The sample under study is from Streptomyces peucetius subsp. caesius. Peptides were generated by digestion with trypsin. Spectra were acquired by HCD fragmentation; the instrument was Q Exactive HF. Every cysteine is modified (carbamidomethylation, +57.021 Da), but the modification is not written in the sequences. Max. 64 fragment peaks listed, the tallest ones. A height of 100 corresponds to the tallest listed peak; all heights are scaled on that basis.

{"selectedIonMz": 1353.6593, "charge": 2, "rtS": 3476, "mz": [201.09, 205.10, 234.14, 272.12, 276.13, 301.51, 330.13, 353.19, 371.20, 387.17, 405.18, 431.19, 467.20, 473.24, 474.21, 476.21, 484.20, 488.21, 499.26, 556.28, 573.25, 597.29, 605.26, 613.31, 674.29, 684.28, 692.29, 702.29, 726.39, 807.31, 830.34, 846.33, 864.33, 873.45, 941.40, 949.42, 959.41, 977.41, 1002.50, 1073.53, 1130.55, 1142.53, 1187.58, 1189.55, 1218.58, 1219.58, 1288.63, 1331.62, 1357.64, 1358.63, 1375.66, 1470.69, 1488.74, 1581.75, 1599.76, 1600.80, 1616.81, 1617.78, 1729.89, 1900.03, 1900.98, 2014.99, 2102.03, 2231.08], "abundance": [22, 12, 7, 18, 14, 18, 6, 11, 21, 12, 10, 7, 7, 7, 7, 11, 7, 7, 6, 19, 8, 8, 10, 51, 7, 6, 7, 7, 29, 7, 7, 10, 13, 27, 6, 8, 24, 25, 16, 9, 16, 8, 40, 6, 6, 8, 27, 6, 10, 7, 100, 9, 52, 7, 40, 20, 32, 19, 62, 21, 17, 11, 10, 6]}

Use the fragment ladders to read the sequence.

A precursor at m/z 1353.6593 with charge 2+ means a neutral mass of 2705.304 Da.

Starting from water plus a proton (19.018), the y series reads from the C-terminus:
y2 234.14: +215.12 = possibly K + S
y3 371.20: +137.06 = H
y4 499.26: +128.06 = Q
y5 556.28: +57.02 = G
y6 613.31: +57.03 = G
y7 726.39: +113.08 = L/I
y8 873.45: +147.06 = F
y9 1002.50: +129.05 = E
y10 1073.53: +71.03 = A
y11 1130.55: +57.02 = G
y12 1187.58: +57.03 = G
y13 1288.63: +101.05 = T
y14 1375.66: +87.03 = S
y15 1488.74: +113.08 = L/I
y16 1616.81: +128.07 = Q
y17 1729.89: +113.08 = L/I
y 2231.08: +501.19 = a gap that this step does not resolve
Remainder from the last y ion to MH+: 475.23 = a gap that this step does not resolve

The b series goes from the N-terminus, and its starting value is a proton (1.007):
b2 205.10: +204.09 = possibly F + G
b3 276.13: +71.03 = A
b4 405.18: +129.05 = E
b5 476.21: +71.03 = A
b6 605.26: +129.05 = E
b7 692.29: +87.03 = S
b8 807.31: +115.02 = D
b9 864.33: +57.02 = G
b10 977.41: +113.08 = L/I

From these steps alone: [204.09 Da]AEAESDGLLQLSTGGAEFLGGQH[215.12 Da]. Mass does not tell L from I, so L stands for either.

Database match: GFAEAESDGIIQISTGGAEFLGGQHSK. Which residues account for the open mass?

- GF: calculated 204.090, observed 204.09
- SK: calculated 215.127, observed 215.12
The peptide's calculated mass is 2705.293 Da.

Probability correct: 0.99
Annotated peaks: 1375.66 [y14], 1729.89 [y17], 1488.74 [y15], 613.31 [y6], 1187.58 [y12], 1599.76 [y16-NH3], 1616.81 [y16], 726.39 [y7], 1288.63 [y13], 873.45 [y8], 977.41 [b10], 959.41 [b10-H2O], 201.09 [int(AE)], 371.20 [y3], 556.28 [y5], 272.12 [int(AEA)], 1130.55 [y11], 1002.50 [y9], 276.13 [b3], 864.33 [b9], 387.17 [b4-H2O], 205.10 [b2], 476.21 [b5], 2014.99 [y20], 353.19 [y3-H2O], 846.33 [b9-H2O], 405.18 [b4], 1357.64 [y14-H2O], 605.26 [b6], 2102.03 [y21], 1073.53 [y10], 1219.58 [b12 iso1], 949.42 [a10], 807.31 [b8], 1358.63 [y14-NH3], 692.29 [b7], 234.14 [y2], 1218.58 [b12], 499.26 [y4], 2231.08 [y22], 330.13 [int(EAE)]